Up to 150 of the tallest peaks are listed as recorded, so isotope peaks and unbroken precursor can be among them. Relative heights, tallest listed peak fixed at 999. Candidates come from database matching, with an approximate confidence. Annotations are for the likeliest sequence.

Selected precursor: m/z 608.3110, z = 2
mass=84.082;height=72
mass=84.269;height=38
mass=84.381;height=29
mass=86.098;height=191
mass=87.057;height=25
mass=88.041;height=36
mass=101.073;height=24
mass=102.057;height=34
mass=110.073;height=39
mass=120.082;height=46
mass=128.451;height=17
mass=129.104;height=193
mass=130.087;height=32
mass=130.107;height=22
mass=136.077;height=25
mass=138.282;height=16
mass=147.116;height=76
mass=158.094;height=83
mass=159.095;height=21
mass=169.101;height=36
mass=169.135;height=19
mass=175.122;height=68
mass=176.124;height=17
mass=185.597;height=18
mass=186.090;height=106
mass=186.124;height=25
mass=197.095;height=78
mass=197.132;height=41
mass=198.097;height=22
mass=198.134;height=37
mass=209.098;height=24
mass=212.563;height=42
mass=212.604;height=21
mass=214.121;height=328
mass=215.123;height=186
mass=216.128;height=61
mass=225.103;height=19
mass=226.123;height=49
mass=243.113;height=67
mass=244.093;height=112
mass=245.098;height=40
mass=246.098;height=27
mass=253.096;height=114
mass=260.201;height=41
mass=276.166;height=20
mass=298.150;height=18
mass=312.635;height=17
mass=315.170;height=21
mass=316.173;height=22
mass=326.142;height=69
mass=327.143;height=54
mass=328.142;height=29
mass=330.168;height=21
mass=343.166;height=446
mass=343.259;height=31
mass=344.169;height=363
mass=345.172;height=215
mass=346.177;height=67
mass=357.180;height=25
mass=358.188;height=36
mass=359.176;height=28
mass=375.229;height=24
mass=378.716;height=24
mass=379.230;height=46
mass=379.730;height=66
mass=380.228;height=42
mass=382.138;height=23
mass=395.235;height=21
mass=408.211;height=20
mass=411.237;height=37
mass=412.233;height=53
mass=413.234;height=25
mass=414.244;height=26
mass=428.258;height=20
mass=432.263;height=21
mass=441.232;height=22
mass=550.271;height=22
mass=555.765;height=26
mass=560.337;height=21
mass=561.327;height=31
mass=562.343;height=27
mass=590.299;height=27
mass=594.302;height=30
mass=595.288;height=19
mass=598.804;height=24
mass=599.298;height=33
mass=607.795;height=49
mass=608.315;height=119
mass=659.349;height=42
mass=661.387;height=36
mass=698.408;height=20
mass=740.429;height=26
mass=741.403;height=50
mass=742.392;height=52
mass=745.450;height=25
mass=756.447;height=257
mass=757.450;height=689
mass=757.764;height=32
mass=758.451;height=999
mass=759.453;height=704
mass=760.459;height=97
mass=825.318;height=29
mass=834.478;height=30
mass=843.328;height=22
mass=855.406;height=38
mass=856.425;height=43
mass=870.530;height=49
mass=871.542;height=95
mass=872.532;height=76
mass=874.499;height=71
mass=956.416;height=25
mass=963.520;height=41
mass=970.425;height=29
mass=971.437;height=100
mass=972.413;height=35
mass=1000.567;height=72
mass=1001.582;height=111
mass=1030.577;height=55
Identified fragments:
| m/z | ion |
|---|---|
| 147.116 | y1 |
| 260.201 | y2 |
| 834.478 | y7 |
| 963.520 | y8 |
| 253.096 | b2 |
| 382.138 | b3 |
| 843.328 | b7 |
| 956.416 | b8 |
| 129.104 | y1-H2O |
| 130.087 | y1-NH3 |
| 825.318 | b7-H2O |
| 88.041 | a1 |
| 225.103 | a2 |
| 599.298 | p-H2O++ |
| 84.082 | imm. K-NH3 |
| 86.098 | imm. L/I |
| 102.057 | imm. E |
| 110.073 | imm. H |
| 130.107 | y1-H2O isotope |
Match: DHESSTWIIK 30% or another sequence or form 70%
Observed mass: 1214.607 Da

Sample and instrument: Origin (species): Homo sapiens. Conditions of this sample: strain: HK-2; material: cells; treatment: sodium oxalate. Peptides were produced with trypsin as the protease. Fragment spectra were generated by HCD and measured on Q Exactive.